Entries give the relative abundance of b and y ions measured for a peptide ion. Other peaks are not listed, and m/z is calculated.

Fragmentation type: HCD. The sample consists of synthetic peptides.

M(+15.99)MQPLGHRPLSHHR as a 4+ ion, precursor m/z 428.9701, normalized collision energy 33
156.593; 40 <y2²⁺>
175.119; 430 <y1>
225.122; 70 <y3²⁺>
279.083; 50 <b2>
312.178; 160 <y2>
347.193; 30 <y8³⁺>
366.201; 90 <y9³⁺>
373.706; 60 <y6²⁺>
403.895; 40 <y10³⁺>
407.142; 60 <b3>
436.246; 250 <y11³⁺>
449.237; 80 <y3>
451.757; 80 <y7²⁺>
520.286; 240 <y8²⁺>
536.269; 110 <y4>
548.797; 999 <y9²⁺>
605.339; 669 <y10²⁺>
649.353; 30 <y5>
653.866; 400 <y11²⁺>
746.406; 190 <y6>

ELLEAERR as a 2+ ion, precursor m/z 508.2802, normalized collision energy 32
175.119; 839 <y1>
243.134; 999 <b2>
266.154; 490 <y4²⁺>
330.675; 120 <y5²⁺>
331.220; 729 <y2>
356.218; 150 <b3>
387.217; 539 <y6²⁺>
443.759; 919 <y7²⁺>
460.263; 60 <y3>
485.261; 80 <b4>
531.300; 210 <y4>
556.298; 70 <b5>
660.342; 190 <y5>
685.340; 50 <b6>
773.426; 160 <y6>
841.441; 150 <b7>

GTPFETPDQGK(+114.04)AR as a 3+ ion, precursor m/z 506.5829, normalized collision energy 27
159.076; 287 <b2>
175.119; 53 <y1>
244.651; 53 <y3²⁺>
246.156; 170 <y2>
273.161; 85 <y4²⁺>
337.191; 106 <y5²⁺>
443.230; 414 <y7²⁺>
488.294; 159 <y3>
493.754; 202 <y8²⁺>
532.240; 21 <b5>
545.315; 861 <y4>
558.276; 53 <y9²⁺>
631.810; 106 <y10²⁺>
673.374; 287 <y5>
680.336; 999 <y11²⁺>
788.401; 117 <y6>
885.454; 489 <y7>
986.501; 149 <y8>
1115.544; 128 <y9>
1262.612; 32 <y10>

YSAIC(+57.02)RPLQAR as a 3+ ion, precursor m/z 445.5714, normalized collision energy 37
175.119; 300 <y1>
246.156; 50 <y2>
251.103; 80 <b2>
292.679; 20 <y5²⁺>
370.730; 50 <y6²⁺>
374.215; 50 <y3>
450.745; 260 <y7²⁺>
487.299; 40 <y4>
507.287; 230 <y8²⁺>
542.806; 589 <y9²⁺>
584.352; 599 <y5>
586.322; 999 <y10²⁺>

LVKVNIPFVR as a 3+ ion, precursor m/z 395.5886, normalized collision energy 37
175.119; 360 <y1>
213.160; 60 <b2>
259.658; 110 <y4²⁺>
274.187; 150 <y2>
341.255; 30 <b3>
421.256; 430 <y3>
440.323; 100 <b4>
518.309; 999 <y4>
554.366; 130 <b5>
631.393; 20 <y5>
745.436; 100 <y6>
844.504; 100 <y7>

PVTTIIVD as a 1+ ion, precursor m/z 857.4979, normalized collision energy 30
197.128; 355 <b2>
298.176; 866 <b3>
399.224; 777 <b4>
512.308; 999 <b5>
625.392; 699 <b6>

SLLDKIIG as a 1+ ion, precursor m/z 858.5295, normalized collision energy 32
201.123; 420 <b2>
314.207; 120 <b3>
429.234; 250 <b4>
557.329; 210 <b5>
670.413; 999 <b6>
783.497; 130 <b7>

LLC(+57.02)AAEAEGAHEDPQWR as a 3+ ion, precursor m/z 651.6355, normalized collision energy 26
175.119; 30 <y1>
227.175; 180 <b2>
387.206; 100 <b3>
484.223; 30 <y7²⁺>
529.280; 20 <b5>
548.252; 40 <y9²⁺>
586.310; 260 <y4>
612.773; 30 <y10²⁺>
648.292; 120 <y11²⁺>
701.337; 30 <y5>
712.813; 130 <y12²⁺>
748.332; 360 <y13²⁺>
783.850; 430 <y14²⁺>
830.379; 40 <y6>
863.866; 999 <y15²⁺>
920.408; 90 <y16²⁺>
967.438; 50 <y7>
986.461; 10 <b10>
1095.497; 30 <y9>
1224.539; 20 <y10>

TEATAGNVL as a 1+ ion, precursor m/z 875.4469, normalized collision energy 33
231.098; 999 <b2>
231.170; 110 <y2>
302.135; 769 <b3>
403.182; 470 <b4>
474.219; 250 <b5>
531.241; 200 <b6>
645.284; 270 <b7>
744.352; 390 <b8>